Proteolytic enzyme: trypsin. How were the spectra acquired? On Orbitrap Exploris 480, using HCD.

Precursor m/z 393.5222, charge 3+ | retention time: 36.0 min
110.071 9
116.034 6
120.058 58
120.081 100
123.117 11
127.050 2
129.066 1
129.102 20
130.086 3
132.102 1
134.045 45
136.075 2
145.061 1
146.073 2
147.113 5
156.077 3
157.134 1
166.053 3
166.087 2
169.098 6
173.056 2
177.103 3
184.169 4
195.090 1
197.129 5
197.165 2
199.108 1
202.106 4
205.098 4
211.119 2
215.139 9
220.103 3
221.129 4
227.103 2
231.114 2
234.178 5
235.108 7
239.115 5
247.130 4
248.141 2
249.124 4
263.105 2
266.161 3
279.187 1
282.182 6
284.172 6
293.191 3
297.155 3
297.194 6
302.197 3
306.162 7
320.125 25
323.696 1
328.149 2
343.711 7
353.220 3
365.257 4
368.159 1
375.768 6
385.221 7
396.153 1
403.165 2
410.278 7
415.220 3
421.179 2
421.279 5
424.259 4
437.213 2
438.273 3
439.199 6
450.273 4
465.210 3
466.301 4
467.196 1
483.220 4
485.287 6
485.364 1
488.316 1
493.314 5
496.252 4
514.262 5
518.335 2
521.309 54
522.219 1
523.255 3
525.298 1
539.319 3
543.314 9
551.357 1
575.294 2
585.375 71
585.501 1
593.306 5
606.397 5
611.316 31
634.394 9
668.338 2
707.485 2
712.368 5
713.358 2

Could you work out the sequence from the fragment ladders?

The neutral mass of the precursor (m/z 393.5222, 3+) is 1177.545 Da.

y series (read from the C-terminus; start 19.018, water plus a proton):
y1 147.113: +128.095 = K
y2 284.172: +137.059 = H
y3 385.221: +101.049 = T
y4 514.262: +129.041 = E
y5 611.316: +97.054 = P
y6 712.368: +101.052 = T
Delta (MH+ - last y): 466.18 = a gap that this step does not resolve

We read the b series from the N-terminus, starting from a proton (1.007):
b2 205.098: +204.091 = tentatively F + G, order unknown
b3 320.125: +115.027 = D
b4 467.196: +147.071 = F

That gives [204.091 Da]DFTPETHK; these steps do not settle the rest.

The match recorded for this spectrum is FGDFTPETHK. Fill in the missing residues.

- FG: calculated 204.090, observed 204.091
The peptide's calculated mass is 1177.540 Da.

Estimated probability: 99%
Peaks accounted for: 110.071 = immonium H; 120.081 = immonium F; 129.102 = y1-H2O; 130.086 = y1-NH3; 147.113 = y1; 177.103 = a2; 205.098 = b2; 249.124 = y4-NH3++; 266.161 = y2-H2O; 284.172 = y2; 297.155 = y5-H2O++; 306.162 = y5++; 320.125 = b3; 328.149 = internal TPE; 368.159 = internal ETH; 385.221 = y3; 439.199 = a4; 465.210 = internal PETH; 467.196 = b4; 496.252 = y4-H2O; 514.262 = y4; 593.306 = y5-H2O; 611.316 = y5; 712.368 = y6